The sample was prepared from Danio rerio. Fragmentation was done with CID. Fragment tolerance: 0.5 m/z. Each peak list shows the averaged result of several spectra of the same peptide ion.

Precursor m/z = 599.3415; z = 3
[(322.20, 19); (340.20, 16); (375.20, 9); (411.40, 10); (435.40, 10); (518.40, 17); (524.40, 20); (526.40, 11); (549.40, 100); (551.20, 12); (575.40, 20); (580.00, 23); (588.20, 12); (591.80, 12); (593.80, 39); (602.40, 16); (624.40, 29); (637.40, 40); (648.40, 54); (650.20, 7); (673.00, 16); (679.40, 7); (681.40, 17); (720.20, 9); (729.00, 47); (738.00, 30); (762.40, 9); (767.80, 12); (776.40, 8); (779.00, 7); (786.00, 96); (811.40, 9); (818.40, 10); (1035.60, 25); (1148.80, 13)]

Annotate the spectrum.
- y2 +M[+15.9949]R, 322.20
- y4 +NI, 549.40
- y5 +V, 648.40
- y7 +GL, 818.40
- y10^2 +GPE, 551.20
- y11^2 +G, 580.00
- y14^2 +LAN, 729.00
- b3 +LII, 340.20
- b5 +LA, 524.40
- b11, 1035.60
- b11^2, 518.40
- b12 +L, 1148.80
- b13^2 +V, 624.40
- b14^2 +N, 681.40
- b15^2 +I, 738.00
- b16^2 +M[+15.9949], 811.40
- y15-18^2, 776.40
- y3 or b4-18, 435.40
- prec-18^3, 593.80

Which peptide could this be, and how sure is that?
1. LIILANGGPEGLVNIM[+15.9949]R: firm

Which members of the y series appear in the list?
y2, y4, y5, y7, y10, y11 and y14.

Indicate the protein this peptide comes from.
Junction plakoglobin a (jupa, Q9PVF7), residues 293 to 309.